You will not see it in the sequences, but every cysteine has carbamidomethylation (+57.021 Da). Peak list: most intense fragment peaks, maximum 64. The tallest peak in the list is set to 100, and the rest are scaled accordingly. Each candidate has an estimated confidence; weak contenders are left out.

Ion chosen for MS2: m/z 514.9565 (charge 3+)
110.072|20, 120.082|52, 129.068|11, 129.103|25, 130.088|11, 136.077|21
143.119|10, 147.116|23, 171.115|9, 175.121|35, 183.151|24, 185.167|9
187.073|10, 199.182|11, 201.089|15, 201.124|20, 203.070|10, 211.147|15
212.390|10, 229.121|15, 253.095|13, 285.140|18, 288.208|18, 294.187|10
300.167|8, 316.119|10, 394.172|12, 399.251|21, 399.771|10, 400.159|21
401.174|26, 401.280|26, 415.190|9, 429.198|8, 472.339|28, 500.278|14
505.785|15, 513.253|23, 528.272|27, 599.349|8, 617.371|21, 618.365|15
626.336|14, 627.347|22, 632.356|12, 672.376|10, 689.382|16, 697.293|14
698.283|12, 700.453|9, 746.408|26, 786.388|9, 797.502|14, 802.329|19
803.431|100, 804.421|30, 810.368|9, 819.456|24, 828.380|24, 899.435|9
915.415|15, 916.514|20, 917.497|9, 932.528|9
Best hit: VEEGIVLGGGCALLR
Reliability: 0.99
Lower-ranked matches: none found
PTMs: only the fixed ones
Calculated mass: 1541.8236 Da
Precursor error: +15.6 ppm
Matched intensity: 34%
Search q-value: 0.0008
Taxon: Homo sapiens
Precursor neutral mass: 1541.848 Da
Stretches of unproven order: V1-E2, E3-G4, A12-L13
Fragment assignments:
y8 803.431
y1 175.121
y4 472.339
b5 528.272
y7 746.408
b6 627.347
y9 916.514
a2 201.124
y2 288.208
y6 689.382
b2 229.121
a5 500.278
y5 632.356
int EEG 316.119
b4 415.190
y8-NH3 786.388
a6 599.349

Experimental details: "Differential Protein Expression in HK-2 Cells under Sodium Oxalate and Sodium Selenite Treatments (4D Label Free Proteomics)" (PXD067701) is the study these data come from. The material is from Homo sapiens. The sample: strain: HK-2; material: cells; treatment: sodium oxalate. Proteins were digested with trypsin. Instrument = Q Exactive; fragmentation = HCD.